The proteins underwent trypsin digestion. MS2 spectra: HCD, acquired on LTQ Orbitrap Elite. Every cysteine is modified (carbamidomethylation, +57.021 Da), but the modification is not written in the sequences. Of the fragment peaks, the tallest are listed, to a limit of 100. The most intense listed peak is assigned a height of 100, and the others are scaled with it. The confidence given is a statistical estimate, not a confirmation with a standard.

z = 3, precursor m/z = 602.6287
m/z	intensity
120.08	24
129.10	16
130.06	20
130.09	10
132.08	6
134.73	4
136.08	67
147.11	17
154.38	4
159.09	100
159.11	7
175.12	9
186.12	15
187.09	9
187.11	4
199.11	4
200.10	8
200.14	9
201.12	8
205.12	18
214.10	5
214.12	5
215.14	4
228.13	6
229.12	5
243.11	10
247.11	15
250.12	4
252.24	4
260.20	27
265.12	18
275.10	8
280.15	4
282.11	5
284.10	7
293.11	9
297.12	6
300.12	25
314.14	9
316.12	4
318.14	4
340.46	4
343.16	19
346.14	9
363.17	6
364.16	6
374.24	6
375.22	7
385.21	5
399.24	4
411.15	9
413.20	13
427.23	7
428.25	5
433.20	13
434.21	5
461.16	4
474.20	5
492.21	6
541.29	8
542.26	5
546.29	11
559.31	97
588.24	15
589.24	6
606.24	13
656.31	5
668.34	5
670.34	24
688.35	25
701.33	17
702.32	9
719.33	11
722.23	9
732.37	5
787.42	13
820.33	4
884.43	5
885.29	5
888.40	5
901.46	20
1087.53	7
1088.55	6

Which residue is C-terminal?
K, lysine.

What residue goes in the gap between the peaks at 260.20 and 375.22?
The spacing of 115.02 matches aspartate (D), whose residue mass is 115.03.

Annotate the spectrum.
147.11 = y1 | 260.20 = y2 | 375.22 = y3 | 559.31 = y5 | 280.15 = y5 2+ | 688.35 = y6 | 787.42 = y7 | 901.46 = y8 | 1087.53 = y9 | 293.11 = b2 | 492.21 = b4 | 606.24 = b5 | 719.33 = b6 | 129.10 = y1-H2O | 130.09 = y1-NH3 | 541.29 = y5-H2O | 670.34 = y6-H2O | 385.21 = y7-H2O 2+ | 884.43 = y8-NH3 | 275.10 = b2-H2O | 346.14 = b3-H2O | 474.20 = b4-H2O | 588.24 = b5-H2O | 701.33 = b6-H2O | 888.40 = b7-NH3 | 265.12 = a2 | 186.12 = internal-NV-CO | 200.10 = internal-AQ | 200.14 = internal-NI-CO | 201.12 = internal-VE-CO | 214.12 = internal-NV | 228.13 = internal-NI | 229.12 = internal-VE | 243.11 = internal-QN | 282.11 = internal-PSD-H2O | 300.12 = internal-PSD | 314.14 = internal-AQN | 343.16 = internal-NVE | 363.17 = internal-YAQ | 413.20 = internal-VEPS | 427.23 = internal-AQNI | 136.08 = immonium Y | 159.09 = immonium W

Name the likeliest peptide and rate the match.
EYAQNIWNVEPSDLK [very strong]

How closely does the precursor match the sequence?
The theoretical m/z is 602.6283, which gives an error of +0.6 ppm.

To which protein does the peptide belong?
Glycogen phosphorylase, liver form (PYGL, P06737), residues 820 to 834.